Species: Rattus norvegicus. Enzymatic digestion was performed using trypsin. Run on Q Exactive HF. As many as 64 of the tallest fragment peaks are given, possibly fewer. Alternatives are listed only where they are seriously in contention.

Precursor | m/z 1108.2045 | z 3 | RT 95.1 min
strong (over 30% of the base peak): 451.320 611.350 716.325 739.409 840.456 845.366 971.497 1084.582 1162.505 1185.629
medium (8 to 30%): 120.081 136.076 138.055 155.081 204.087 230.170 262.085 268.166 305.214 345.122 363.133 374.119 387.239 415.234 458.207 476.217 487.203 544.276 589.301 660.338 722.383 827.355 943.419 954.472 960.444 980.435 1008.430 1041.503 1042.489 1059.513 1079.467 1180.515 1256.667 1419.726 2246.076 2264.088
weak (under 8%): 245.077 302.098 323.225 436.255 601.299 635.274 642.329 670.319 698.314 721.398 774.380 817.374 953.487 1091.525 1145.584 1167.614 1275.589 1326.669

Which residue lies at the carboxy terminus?
It is lysine (K).

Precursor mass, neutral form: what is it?
Subtract 1.00728 from the m/z and multiply the result by 3: 3321.592 Da.

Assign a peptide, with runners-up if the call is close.
M[+15.9949]NTLLANGEVPGLFEGDEYATLMTQC[+57.0215]K[+304.2071]
Probability correct: 0.99

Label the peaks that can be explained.
120.081: imm. F, 136.076: imm. Y, 155.081: internal-PG, 245.077: internal-DE, 262.085: b(2), 268.166: internal-PGL, 302.098: internal-EGD, 305.214: whole tag, 345.122: b(3)-H2O, 363.133: b(3), 415.234: internal-PGLF, 451.320: y(1), 458.207: b(4)-H2O, 476.217: b(4), 544.276: internal-PGLFE, 589.301: b(5), 601.299: internal-PGLFEG, 611.350: y(2), 642.329: b(6)-H2O, 660.338: b(6), 721.398: y(3)-H2O, 722.383: y(3)-NH3, 739.409: y(3), 774.380: b(7), 840.456: y(4), 943.419: b(9)-NH3, 953.487: y(5)-H2O, 954.472: y(5)-NH3, 960.444: b(9), 971.497: y(5), 1041.503: b(10)-H2O, 1042.489: b(10)-NH3, 1059.513: b(10), 1084.582: y(6), 1167.614: y(7)-H2O, 1185.629: y(7), 1256.667: y(8), 1326.669: b(13), 1419.726: y(9), 2246.076: y(17)-H2O, 2264.088: y(17)

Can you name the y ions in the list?
y1, y2, y3, y4, y5, y6, y7, y8, y9 and y17.

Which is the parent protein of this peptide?
Cytoplasmic dynein 1 heavy chain 1 (Dync1h1, P38650), residues 3006 to 3032 (shared; other genes: 1).

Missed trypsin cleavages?
No missed sites.